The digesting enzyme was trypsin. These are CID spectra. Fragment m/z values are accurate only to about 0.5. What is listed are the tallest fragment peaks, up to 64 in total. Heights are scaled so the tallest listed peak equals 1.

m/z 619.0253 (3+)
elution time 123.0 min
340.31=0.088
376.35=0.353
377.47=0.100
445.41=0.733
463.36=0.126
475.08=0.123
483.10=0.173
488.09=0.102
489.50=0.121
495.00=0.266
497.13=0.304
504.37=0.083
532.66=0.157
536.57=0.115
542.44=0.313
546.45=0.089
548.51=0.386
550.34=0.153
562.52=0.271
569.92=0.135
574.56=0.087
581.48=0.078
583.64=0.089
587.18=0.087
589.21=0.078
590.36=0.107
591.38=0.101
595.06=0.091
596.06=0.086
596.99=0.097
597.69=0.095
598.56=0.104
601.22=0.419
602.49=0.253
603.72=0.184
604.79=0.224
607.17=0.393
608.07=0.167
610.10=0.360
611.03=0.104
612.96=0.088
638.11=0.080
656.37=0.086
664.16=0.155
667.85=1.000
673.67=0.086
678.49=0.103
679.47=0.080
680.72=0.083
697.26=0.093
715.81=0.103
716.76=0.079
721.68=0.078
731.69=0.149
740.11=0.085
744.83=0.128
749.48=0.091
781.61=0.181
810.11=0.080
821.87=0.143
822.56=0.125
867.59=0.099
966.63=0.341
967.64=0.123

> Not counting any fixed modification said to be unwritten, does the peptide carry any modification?
Yes, it carries a TMT 6/10/11-plex tag on K15.

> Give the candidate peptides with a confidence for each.
LVPELDTVVPLESSK(tmt)
Chance of being right: 99%
Other possibilities: none close

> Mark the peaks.
y1 at 376.35 | y2 at 463.36 | y3 at 550.34 | y7^2+ at 495.00 | y9^2+ at 595.06 | b8 at 867.59 | b9 at 966.63 | b10^2+ at 532.66 | b11^2+ at 589.21 | b13^2+ at 697.26 | y6^2+ or y2-18 at 445.41 | y1 isotope at 377.47 | b9 isotope at 967.64

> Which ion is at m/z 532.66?
m/z 532.66 is assigned as b10^2+, that is, the first 10 residues (LVPELDTVVP), charge 2+.

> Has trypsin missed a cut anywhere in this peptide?
It has none.

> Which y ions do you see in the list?
y1, y2, y3, y7 and y9.

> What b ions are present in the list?
b8, b9, b10, b11 and b13.